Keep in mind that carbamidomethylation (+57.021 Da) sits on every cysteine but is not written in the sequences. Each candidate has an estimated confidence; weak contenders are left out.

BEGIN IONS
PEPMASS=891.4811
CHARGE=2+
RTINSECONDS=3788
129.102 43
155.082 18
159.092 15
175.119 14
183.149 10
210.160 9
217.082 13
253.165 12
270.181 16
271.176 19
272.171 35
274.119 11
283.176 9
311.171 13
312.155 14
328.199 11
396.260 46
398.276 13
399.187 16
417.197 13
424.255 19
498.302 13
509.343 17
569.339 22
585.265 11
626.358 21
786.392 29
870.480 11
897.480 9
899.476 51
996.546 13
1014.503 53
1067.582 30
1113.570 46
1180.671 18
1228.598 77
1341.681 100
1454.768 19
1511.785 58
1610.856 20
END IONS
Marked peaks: internal-GP (155.082) | y1 (175.119) | b2-H2O (253.165) | internal-VGI (270.181) | b2 (271.176) | y2 (272.171) | b3-NH3 (311.171) | b3 (328.199) | b4-NH3 (424.255) | y5 (569.339) | y6 (626.358) | y7 (786.392) | y8 (899.476) | y9 (1014.503) | y10 (1113.570) | y11 (1228.598) | y12 (1341.681) | y13 (1454.768) | y14 (1511.785) | y15 (1610.856)
Assignment: (carb)-KVGILDVDLCGPSIPR
Confidence: 0.99
Other possibilities: none
Mods: carbamylation on the N-terminus | Calculated monoisotopic mass: 1780.9506 Da | Error: -1.6 ppm | Matched intensity: 66% | Cleavages seen: 13 of 15 | Protein match: Cytosolic Fe-S cluster assembly factor NUBP2 (NUBP2, Q9Y5Y2) | Position in protein: 45-60 | Protein's organism: Homo sapiens

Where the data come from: The sample comes from Homo sapiens. Sample details: clinical group: histologically normal; time: adult; material: CD4+ T cells; extract: basic reversed-phase peptide fractionation; method: basic reversed-phase fractionation, LTQ Orbitrap Elite; fraction: 16. Protein cleavage by trypsin. Method used for fragmentation: HCD.